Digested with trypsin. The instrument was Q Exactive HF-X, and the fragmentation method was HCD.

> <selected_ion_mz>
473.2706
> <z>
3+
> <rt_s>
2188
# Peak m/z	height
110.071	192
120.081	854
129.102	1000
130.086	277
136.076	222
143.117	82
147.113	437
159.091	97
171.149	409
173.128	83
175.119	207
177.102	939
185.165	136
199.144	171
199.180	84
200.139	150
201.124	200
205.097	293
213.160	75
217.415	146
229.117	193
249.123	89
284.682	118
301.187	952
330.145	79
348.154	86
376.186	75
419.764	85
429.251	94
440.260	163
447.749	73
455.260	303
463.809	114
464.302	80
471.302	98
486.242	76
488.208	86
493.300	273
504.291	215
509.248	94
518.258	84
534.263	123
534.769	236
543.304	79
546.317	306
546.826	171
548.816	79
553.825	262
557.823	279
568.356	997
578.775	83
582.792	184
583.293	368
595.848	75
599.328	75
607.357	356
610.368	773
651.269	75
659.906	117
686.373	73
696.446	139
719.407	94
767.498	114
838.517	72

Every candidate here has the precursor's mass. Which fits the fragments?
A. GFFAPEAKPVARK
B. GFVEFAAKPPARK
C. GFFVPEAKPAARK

Selected: B, GFVEFAAKPPARK. In terms of matched b and y ions, the counts are 3 for A, 12 for B and 3 for C.

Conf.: 99%
Fragment annotation:
Imm-F 120.08
y1-18 129.10
y1-17 130.09
y1 147.11
a2 177.10
b2 205.10
y5^2 284.68
int. EFA-18 330.15
int. EFA 348.15
int. FVE 376.19
y8^2 419.76
y4 471.30
y9^2 493.30
y10-18^2 548.82
y10^2 557.82
y5 568.36
y11^2 607.36
y6 696.45
y7 767.50
y8 838.52